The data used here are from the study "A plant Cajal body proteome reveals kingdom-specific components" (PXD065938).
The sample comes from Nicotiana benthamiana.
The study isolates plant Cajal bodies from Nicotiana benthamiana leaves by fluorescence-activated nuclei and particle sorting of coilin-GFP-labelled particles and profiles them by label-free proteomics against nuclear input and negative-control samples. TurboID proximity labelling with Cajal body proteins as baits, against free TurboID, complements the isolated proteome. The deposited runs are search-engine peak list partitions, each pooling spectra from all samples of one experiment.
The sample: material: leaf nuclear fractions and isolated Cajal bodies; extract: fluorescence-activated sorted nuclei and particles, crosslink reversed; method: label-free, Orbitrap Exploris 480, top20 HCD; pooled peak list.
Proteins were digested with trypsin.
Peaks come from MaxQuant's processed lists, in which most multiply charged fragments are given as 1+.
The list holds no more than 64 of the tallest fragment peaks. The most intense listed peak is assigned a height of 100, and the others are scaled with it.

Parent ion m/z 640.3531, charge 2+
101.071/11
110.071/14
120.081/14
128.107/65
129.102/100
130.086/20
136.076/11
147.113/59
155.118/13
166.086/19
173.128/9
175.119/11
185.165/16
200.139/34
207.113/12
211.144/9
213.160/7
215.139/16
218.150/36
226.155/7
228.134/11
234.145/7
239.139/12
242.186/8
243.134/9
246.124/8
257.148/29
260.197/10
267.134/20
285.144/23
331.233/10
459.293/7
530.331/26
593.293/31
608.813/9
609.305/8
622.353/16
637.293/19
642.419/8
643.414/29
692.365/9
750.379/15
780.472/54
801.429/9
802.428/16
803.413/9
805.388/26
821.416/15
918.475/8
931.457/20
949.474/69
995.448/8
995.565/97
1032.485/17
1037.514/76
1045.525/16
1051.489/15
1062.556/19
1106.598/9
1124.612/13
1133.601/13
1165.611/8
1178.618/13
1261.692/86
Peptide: (+42.01)-LESQHLAQIAK
Estimated probability: 0.85
Chemical formula: C56H94N16O18
Theoretical neutral mass: 1278.6932 Da
Precursor mass error: -1.2 ppm
Cleavages seen: 9 of 10
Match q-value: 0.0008
Stretches of unproven order: S3-Q4
Ions assigned: 129.102 [y1-H2O] | 995.565 [y9] | 949.474 [b8] | 128.107 [a1] | 147.113 [y1] | 780.472 [y7] | 218.150 [y2] | 200.139 [y2-H2O] | 643.414 [y6] | 257.148 [a2] | 530.331 [y5] | 285.144 [b2] | 130.086 [y1-NH3] | 267.134 [b2-H2O] | 931.457 [b8-H2O] | 1062.556 [b9] | 637.293 [b5] | 1045.525 [b9-NH3] | 821.416 [b7] | 750.379 [b6] | 110.071 [H immonium] | 1124.612 [y10] | 1133.601 [b10] | 101.071 [Q immonium] | 331.233 [y3] | 1106.598 [y10-H2O] | 459.293 [y4]